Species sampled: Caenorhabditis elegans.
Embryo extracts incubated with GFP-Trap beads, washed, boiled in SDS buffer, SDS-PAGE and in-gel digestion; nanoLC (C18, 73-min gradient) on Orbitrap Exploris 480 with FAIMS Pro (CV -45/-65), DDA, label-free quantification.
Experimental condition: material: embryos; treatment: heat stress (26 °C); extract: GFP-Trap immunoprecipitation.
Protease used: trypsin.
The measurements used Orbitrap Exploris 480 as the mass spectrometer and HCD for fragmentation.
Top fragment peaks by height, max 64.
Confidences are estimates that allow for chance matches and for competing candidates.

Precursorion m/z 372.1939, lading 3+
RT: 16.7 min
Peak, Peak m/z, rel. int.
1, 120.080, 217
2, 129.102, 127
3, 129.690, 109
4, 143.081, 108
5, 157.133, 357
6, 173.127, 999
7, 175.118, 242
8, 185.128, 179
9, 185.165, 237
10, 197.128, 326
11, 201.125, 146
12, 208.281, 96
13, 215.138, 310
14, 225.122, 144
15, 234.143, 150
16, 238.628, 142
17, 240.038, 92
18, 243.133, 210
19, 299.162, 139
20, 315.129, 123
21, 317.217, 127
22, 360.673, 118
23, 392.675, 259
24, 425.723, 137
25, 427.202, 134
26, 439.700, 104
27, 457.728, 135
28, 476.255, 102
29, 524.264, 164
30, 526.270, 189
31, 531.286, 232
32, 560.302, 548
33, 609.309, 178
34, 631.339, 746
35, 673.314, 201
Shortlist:
* TVLQM[+15.9949]VHDR (confident, 99%)
Formula: C46H79N15O15S
Bond coverage: 5 of 8
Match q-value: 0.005
Organism: Caenorhabditis elegans
Residues whose order the peaks leave open: T1-V2, L3-Q4, H7-D8
Fragment annotation: 175.118 (y1), 427.202 (y3), 526.270 (y4), 673.314 (y5), 457.728 (y7++), 201.125 (b2), 609.309 (y5-CH4SO), 392.675 (y6-NH3++), 173.127 (a2)